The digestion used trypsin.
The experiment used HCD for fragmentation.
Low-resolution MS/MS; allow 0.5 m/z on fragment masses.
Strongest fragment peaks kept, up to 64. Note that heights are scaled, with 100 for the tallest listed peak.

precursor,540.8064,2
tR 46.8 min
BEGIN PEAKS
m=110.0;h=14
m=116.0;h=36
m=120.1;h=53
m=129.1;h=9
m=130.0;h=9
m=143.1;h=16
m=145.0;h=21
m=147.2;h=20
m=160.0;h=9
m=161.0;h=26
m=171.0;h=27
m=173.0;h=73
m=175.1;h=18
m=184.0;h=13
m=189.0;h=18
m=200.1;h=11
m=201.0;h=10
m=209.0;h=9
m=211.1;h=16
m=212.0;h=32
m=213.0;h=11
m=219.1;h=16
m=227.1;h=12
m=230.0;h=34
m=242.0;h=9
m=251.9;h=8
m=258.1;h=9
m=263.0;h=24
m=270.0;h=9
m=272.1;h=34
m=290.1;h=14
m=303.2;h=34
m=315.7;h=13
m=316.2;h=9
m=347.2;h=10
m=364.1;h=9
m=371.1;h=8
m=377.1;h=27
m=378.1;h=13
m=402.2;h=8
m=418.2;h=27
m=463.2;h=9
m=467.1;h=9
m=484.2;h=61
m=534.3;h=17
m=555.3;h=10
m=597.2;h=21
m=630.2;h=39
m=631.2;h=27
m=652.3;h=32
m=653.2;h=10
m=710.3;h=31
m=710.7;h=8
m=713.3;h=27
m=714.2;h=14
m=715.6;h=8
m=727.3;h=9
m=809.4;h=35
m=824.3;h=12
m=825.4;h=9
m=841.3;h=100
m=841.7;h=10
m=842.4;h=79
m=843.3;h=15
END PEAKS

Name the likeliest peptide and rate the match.
* [Carbamyl]-EVVLLHAEK (fairly confident, 90%)

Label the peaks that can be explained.
173.0 (b1), 484.2 (y4), 809.4 (y7), 272.1 (b2), 710.3 (y6), 597.2 (y5), 145.0 (a1), 147.2 (y1), 110.0 (immonium H), 347.2 (y3), 258.1 (y2-H2O), 371.1 (b3)

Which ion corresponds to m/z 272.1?
The peak at m/z 272.1 is assigned to b2, which represents the first 2 residues (EV), charge 1+.

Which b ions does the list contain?
b1, b2 and b3.

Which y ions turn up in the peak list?
y1, y3, y4, y5, y6 and y7.

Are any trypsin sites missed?
None present.